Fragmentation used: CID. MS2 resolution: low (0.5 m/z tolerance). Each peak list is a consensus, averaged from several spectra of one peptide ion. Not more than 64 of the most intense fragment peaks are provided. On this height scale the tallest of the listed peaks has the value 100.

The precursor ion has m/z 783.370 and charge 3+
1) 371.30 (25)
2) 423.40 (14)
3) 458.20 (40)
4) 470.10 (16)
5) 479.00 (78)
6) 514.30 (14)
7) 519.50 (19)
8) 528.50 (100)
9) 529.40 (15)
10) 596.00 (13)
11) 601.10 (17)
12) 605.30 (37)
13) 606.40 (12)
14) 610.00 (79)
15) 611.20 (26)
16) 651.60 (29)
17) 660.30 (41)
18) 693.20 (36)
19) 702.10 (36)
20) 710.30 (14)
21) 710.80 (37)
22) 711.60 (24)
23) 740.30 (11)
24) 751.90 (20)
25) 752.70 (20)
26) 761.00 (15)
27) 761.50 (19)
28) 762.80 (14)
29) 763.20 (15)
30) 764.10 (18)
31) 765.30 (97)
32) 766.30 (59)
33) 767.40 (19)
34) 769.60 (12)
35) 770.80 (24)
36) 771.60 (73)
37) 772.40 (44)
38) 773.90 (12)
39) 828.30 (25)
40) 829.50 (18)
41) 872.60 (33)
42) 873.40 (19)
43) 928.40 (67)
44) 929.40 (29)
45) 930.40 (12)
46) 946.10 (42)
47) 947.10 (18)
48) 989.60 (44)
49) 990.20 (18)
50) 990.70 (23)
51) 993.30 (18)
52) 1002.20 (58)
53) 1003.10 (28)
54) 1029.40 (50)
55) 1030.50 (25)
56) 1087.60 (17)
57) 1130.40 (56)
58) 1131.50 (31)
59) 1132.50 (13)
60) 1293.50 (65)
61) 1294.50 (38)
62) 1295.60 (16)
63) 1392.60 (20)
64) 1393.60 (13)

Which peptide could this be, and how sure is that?
C[+57.0215]GKPFTHQVYTTYC[+57.0215]FSPVR
Probability correct: 99%

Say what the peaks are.
b9++ or b13+++ (528.50); y6 (765.30); b10++ (610.00); b8++ (479.00); y7 (928.40); y10 (1293.50); y6 isotope (766.30); y16++ (1002.20); y9 (1130.40); y8 (1029.40); b16++ (989.60); b15++ (946.10); b11++ (660.30); y4 (458.20); y10 isotope (1294.50); y5 (605.30); b12++ (710.80); b14++ (872.60); y9 isotope (1131.50); y7 isotope (929.40); b7 (828.30); y8 isotope (1030.50); y3 (371.30); y12-H2O++ (751.90); y11 (1392.60); b18++ (1087.60); y12++ (761.00); y11 isotope (1393.60); y5 isotope (606.40)

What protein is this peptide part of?
Large ribosomal RNA subunit accumulation protein YceD (yceD, P0AB28), residues 76 to 94.

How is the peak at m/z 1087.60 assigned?
m/z 1087.60 is assigned as b18++, that is, the first 18 residues (CGKPFTHQVYTTYCFSPV), charge 2+.